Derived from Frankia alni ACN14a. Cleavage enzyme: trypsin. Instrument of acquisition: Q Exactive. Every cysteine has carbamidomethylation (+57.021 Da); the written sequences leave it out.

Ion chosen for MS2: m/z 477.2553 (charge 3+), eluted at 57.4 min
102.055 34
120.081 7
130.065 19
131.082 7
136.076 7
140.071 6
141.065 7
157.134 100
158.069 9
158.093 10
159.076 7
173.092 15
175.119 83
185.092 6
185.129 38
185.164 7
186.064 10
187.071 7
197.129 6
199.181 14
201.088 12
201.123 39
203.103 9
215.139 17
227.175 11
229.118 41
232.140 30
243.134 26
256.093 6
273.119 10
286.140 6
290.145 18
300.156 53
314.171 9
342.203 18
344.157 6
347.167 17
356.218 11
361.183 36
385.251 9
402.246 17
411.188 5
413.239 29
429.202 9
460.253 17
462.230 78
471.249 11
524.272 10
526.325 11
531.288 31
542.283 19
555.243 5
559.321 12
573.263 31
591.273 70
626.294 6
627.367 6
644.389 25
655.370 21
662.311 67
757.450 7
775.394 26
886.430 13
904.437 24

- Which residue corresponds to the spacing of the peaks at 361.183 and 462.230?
  The gap amounts to 101.047; the matching residue is threonine (T) at residue mass 101.048.

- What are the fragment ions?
  * 175.119 = y1 +R
* 290.145 = y2 +D
* 361.183 = y3 +A
* 462.230 = y4 +T
* 591.273 = y5 +E
* 662.311 = y6 +A
* 775.394 = y7 +L
* 904.437 = y8 +E
* 185.129 = b2 +AL
* 300.156 = b3 +D
* 413.239 = b4 +L
* 526.325 = b5 +I
* 655.370 = b6 +E
* 158.093 = y1-NH3
* 273.119 = y2-NH3
* 344.157 = y3-NH3
* 573.263 = y5-H2O
* 886.430 = y8-H2O
* 157.134 = a2
* 627.367 = a6
* 471.249 = prec-H2O^3
* 159.076 = int(AD-CO)
* 173.092 = int(TA)
* 187.071 = int(AD)
* 199.181 = int(LI-CO)
* 201.088 = int(AE)
* 201.123 = int(LD-CO)
* 215.139 = int(IE-CO)
* 227.175 = int(LI)
* 229.118 = int(LD)
* 243.134 = int(IE)
* 314.171 = int(ELA)
* 342.203 = int(LDL)
* 356.218 = int(LIE)
* 102.055 = immonium E

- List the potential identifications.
  ALDLIELAETADR
Chance of being right: 0.99
Alternatives: n/a

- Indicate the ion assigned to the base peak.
  The signal at m/z 157.134 corresponds to a2, namely the first 2 residues (AL), charge 1+, minus CO.

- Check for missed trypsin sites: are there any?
  No missed cleavages.

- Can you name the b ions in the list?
  b2, b3, b4, b5 and b6.

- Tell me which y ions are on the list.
  y1, y2, y3, y4, y5, y6, y7 and y8.